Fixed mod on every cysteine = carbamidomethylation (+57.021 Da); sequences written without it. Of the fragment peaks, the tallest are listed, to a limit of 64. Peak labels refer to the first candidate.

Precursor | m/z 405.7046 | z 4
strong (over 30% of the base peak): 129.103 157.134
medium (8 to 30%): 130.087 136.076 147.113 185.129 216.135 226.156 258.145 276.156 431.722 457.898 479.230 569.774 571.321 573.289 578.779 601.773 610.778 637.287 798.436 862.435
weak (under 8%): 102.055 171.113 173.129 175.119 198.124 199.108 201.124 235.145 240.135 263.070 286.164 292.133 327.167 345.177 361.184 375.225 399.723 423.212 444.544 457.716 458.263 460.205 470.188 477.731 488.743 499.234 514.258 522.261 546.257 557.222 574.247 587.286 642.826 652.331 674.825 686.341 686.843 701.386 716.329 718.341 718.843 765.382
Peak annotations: y1 147.113, y2 276.156, y3 375.225, y4 522.261, y5 637.287, y6 765.382, y7 862.435, y7^2 431.722, y8^2 488.743, y9^2 546.257, y10^2 610.778, y11^2 674.825, y12^2 718.341, y12^3 479.230, b2 185.129, y1-18 129.103, y1-17 130.087, y2-18 258.145, y4-64 458.263, y5-64 573.289, y6-64 701.386, y7-64 798.436, y7-64^2 399.723, y7-17^2 423.212, y9-64^2 514.258, y10-64^2 578.779, y10-18^2 601.773, y11-64^2 642.826, y12-64^2 686.341, a2 157.134, int(LS-28) 173.129, int(SK-18) 198.124, int(LS) 201.124, int(SK) 216.135, int(PK) 226.156, int(DM[+15.9949]) 263.070, int(SKE-18) 327.167, int(SKE) 345.177, int(SKED) 460.205, int(PKDM[+15.9949]V) 587.286, int(PKDM[+15.9949]VE) 716.329, immonium E 102.055, y12-64^2 isotope 686.843, y12^2 isotope 718.843
Call: ALSKEDNPKDM[+15.9949]VEK - 0.99
PTMs: oxidation on M11 | Elemental formula: C67H114N18O26S | Theoretical neutral mass: 1618.7872 Da | Precursor mass error: +1.3 ppm | Bonds covered: 12 of 13 | Precursor neutral mass: 1618.789 Da | Stretches of unproven order: A1-L2

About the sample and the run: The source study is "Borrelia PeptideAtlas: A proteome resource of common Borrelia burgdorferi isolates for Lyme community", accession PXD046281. The sample is from Borreliella burgdorferi. Sample conditions: run type: fraction series; strain: B31-5A4; extract: total proteome, high pH reversed-phase fractionation; fraction: fraction 7.